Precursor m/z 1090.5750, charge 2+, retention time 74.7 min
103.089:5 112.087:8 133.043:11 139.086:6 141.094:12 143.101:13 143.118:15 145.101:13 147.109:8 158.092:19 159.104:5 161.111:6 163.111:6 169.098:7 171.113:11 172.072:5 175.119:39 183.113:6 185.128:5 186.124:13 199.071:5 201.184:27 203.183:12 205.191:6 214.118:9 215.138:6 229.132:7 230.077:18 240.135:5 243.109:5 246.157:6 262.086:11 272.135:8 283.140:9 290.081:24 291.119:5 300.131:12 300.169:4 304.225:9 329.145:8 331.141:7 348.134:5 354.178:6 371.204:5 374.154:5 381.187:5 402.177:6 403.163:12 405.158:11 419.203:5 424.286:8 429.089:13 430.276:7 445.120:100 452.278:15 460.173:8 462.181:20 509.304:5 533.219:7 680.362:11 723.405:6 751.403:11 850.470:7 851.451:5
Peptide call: (itraq8)-FGGGGAVLGIDNVC(cam)ELAAR, 90%
PTMs: an iTRAQ 8-plex tag on the N-terminus and carbamidomethylation on C14
Molecular formula: C87[13C]7H154N27[15N]O29S
Calculated mass: 2179.1362 Da
Error: -0.4 ppm
Cleavages seen: 8 of 18
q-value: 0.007
Measured neutral mass: 2179.135 Da
Fragment matches:
112.087	immonium R-NH3
133.043	immonium C(cam)
158.092	y1-NH3
175.119	y1
229.132	y2-NH3
246.157	y2
300.169	y3-NH3
424.286	a1
430.276	y4
452.278	b1
509.304	b2
680.362	b5
723.405	a6
751.403	b6
850.470	b7

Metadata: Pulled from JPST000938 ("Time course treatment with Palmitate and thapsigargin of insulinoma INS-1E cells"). Organism: Rattus rattus. Conditions of this sample: material: INS-1E insulinoma cells; strain: INS-1E. Proteins were subjected to digestion with trypsin. Precursors were fragmented using HCD; instrument: LTQ Orbitrap Velos.